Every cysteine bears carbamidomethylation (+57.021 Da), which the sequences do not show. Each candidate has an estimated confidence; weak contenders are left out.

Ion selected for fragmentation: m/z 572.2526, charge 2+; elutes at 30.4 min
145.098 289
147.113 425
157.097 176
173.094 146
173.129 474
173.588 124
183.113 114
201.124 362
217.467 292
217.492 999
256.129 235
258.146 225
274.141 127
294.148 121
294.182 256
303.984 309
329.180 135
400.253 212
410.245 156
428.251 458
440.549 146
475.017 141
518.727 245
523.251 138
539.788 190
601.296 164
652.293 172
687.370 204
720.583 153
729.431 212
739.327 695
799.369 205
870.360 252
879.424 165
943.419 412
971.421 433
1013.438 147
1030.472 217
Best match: ATTMSENDFK, probability 0.99
Modifications: none
Calculated monoisotopic mass: 1142.4914 Da
Bonds covered: 7 of 9
Taxon: Bos taurus
Labelled peaks:
a2: 145.098
y1: 147.113
b2: 173.094
b3-H2O: 256.129
b3: 274.141
y2: 294.182
y4: 523.251
y5: 652.293
y6: 739.327
y7: 870.360
y8: 971.421

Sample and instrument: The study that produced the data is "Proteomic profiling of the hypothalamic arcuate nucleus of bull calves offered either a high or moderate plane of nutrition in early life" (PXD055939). The sample comes from Bos taurus. Experimental condition: material: hypothalamic arcuate nucleus. Digestion enzyme: trypsin. Instrument: Q Exactive HF; fragmentation: HCD.